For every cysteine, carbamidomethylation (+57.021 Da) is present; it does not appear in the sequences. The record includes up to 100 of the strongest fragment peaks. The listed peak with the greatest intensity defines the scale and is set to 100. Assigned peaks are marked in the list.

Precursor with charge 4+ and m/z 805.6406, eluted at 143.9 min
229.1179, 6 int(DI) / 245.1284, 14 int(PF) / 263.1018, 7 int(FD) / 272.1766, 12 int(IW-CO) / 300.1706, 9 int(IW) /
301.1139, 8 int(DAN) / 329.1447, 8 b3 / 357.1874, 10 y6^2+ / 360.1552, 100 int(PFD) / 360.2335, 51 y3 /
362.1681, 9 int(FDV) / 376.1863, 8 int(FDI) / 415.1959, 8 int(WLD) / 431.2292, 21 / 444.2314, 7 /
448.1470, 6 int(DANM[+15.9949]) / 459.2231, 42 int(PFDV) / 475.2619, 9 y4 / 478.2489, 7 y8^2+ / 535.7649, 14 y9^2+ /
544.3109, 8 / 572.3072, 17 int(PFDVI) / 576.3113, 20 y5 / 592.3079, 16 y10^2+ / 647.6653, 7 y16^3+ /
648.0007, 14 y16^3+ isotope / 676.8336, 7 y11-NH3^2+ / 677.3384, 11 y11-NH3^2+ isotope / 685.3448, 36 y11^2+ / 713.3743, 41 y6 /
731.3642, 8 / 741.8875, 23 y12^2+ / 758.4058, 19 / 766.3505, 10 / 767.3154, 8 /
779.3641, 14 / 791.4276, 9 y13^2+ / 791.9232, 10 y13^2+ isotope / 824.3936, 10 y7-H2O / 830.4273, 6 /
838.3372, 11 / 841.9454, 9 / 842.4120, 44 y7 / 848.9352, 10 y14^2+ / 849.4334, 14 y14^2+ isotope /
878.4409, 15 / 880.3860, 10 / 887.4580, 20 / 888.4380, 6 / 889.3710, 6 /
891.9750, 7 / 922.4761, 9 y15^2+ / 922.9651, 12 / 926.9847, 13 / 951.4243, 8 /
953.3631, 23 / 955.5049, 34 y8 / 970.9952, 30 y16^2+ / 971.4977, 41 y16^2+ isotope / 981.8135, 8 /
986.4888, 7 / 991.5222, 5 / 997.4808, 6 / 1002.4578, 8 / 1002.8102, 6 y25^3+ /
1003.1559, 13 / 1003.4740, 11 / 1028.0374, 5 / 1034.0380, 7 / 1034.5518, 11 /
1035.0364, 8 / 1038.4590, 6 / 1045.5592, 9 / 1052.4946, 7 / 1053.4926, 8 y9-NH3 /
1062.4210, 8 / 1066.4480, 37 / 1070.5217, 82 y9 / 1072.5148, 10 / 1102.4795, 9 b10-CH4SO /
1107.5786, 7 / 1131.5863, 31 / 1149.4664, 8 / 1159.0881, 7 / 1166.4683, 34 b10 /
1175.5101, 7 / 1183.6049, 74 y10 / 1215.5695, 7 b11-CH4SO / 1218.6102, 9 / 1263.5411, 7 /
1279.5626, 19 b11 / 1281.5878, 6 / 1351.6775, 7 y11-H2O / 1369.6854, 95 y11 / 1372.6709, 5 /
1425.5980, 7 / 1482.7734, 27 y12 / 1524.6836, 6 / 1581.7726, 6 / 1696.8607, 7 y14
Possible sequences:
#1 NVDANM[+15.9949]DKFDIPFDVIWLDIEHTDGKR, probability 0.99
Monoisotopic mass: 3218.5343 Da
Mass error: -0.3 ppm
From protein: Glucosidase II subunit alpha (MEDL_10364, A0A8S3QER1)
Observed mass: 3218.533 Da

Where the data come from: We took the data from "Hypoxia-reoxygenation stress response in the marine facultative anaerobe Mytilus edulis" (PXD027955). In terms of species, the sample is from Mytilus edulis. Conditions of this sample: material: digestive gland mitochondria; extract: phosphoprotein enrichment; treatment: hypoxia-reoxygenation (10 min anoxia, 15 min reoxygenation). Enzymatic digestion was performed using trypsin. Instrument used: Q Exactive.